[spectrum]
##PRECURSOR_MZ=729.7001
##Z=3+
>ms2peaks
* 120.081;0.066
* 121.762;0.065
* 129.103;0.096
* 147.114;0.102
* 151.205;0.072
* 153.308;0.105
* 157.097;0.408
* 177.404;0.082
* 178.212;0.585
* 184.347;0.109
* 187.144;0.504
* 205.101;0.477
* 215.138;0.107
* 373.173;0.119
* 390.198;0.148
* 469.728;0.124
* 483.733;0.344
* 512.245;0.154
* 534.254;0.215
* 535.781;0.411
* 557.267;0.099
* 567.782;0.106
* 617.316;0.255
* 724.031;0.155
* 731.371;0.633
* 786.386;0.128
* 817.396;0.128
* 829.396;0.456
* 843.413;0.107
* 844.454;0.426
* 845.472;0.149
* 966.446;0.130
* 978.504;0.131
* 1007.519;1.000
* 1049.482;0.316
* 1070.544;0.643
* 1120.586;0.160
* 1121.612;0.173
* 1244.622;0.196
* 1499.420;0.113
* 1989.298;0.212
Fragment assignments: 147.114: y1 +K, 390.198: y3 +NE, 731.371: y6 +NNL, 844.454: y7 +I, 1007.519: y8 +Y, 1120.586: y9 +I, 617.316: b5, 829.396: b7 +PN(deam), 966.446: b8 +H, 483.733: b8 2+, 534.254: b9 2+ +T, 129.103: y1-H2O, 373.173: y3-NH3, 1049.482: b9-H2O, 205.101: a2, 724.031: p-NH3 3+, 187.144: int(TI-CO), 215.138: int(TI)
Call: TMDIRPN(deam)HTIYINNLNEK
Estimated confidence: 98%
Other possibilities: n/a
Precursor error: -0.2 ppm
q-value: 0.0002
Measured neutral mass: 2186.078 Da
Residues whose order the peaks leave open: T1-R5, P6-N7, N13-L15, N16-E17

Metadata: Species in the dataset: Spodoptera frugiperda and Trichoplusia ni. Sample conditions: strain: High Five; material: cells; extract: tryptic peptides, high pH reversed-phase prefractionated; method: MaxQuant Andromeda peak list, HCD FTMS. Proteolytic enzyme: trypsin. The software merged each recognised isotope cluster into one peak at charge 1.